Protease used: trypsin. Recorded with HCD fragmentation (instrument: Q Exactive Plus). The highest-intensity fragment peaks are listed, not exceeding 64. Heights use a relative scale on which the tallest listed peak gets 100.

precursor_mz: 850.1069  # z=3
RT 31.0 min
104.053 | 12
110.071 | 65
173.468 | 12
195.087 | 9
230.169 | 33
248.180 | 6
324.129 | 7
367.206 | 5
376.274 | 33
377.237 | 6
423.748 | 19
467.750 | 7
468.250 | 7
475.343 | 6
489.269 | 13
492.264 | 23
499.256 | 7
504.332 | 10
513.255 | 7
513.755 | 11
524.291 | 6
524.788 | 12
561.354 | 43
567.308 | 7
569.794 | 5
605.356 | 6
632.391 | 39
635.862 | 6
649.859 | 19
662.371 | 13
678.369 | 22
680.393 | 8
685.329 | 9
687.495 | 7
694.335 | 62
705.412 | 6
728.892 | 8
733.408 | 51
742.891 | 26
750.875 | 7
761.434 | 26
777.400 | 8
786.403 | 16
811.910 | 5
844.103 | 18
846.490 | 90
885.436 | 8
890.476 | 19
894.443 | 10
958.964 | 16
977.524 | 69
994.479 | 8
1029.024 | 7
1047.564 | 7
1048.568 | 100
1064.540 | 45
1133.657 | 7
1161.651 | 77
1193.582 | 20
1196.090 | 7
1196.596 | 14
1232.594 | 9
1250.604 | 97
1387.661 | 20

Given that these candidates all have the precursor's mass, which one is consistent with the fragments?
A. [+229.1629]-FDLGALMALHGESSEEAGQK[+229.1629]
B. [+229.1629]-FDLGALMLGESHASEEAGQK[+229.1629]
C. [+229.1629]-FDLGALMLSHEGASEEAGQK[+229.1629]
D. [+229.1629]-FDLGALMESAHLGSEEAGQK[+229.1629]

A

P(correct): 0.99
Ions assigned:
376.274 y_1
504.332 y_2
561.354 y_3
632.391 y_4
761.434 y_5
890.476 y_6
1064.540 y_8
1193.582 y_9
1250.604 y_10
1387.661 y_11
694.335 y_11++
750.875 y_12++
1029.024 y_18++
377.237 b_1
492.264 b_2
662.371 b_4
733.408 b_5
846.490 b_6
977.524 b_7
1048.568 b_8
1161.651 b_9
649.859 b_10++
678.369 b_11++
742.891 b_12++
786.403 b_13++
894.443 b_15++
958.964 b_16++
994.479 b_17++
1232.594 y_10-H2O
685.329 y_11-H2O++
777.400 b_13-H2O++
885.436 b_15-H2O++
705.412 a_5
1133.657 a_9
844.103 precursor-H2O+++
195.087 int. HG
324.129 int. HGE
104.053 immonium M
110.071 immonium H
230.169 tag ion